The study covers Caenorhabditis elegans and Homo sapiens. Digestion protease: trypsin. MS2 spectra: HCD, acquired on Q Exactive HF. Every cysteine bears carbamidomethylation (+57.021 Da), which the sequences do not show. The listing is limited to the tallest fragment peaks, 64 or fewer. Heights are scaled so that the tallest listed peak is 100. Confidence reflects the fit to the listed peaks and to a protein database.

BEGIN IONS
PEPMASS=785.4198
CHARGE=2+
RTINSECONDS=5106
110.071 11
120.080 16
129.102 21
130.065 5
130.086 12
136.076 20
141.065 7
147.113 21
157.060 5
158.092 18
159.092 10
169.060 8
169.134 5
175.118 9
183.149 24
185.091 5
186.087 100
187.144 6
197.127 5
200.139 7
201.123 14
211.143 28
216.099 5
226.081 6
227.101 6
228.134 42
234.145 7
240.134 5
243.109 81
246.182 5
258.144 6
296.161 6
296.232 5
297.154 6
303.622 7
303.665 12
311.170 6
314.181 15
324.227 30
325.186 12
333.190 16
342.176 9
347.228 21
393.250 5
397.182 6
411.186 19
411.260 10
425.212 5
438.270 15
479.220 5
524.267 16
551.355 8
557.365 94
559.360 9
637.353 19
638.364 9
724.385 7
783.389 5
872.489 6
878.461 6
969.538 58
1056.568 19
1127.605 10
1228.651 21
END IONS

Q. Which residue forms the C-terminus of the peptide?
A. The residue is lysine (K).

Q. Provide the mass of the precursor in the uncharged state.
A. 1568.825 Da, calculated as (m/z − 1.00728) × 2.

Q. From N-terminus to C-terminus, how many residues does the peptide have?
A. It contains 15 residues.

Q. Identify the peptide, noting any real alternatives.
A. NAGVTASPPTDLIWK
Probability: 99%

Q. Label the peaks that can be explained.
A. y1-H2O (129.102), y1-NH3 (130.086), y1 (147.113), a2 (158.092), imm. W (159.092), b2-NH3 (169.060), SP internal (185.091), b2 (186.087), VT internal (201.123), b3-NH3 (226.081), AGV internal (228.134), GVT-H2O internal (240.134), b3 (243.109), GVT internal (258.144), PPT internal (296.161), a4 (314.181), y2 (333.190), b4 (342.176), PPTD internal (411.186), b5-H2O (425.212), PPTDL internal (524.267), y4 (559.360), PPTDLI internal (637.353), y7 (872.489), y8 (969.538), y9 (1056.568), y10 (1127.605), y11 (1228.651)

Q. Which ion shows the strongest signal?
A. The signal at m/z 186.087 is annotated b2: the first 2 residues (NA), charge 1+.

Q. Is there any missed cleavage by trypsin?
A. Missed sites: 0.

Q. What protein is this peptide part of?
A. Lamin-B1 (LMNB1, P20700, Homo sapiens), residues 502 to 516.

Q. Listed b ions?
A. b2, b3 and b4.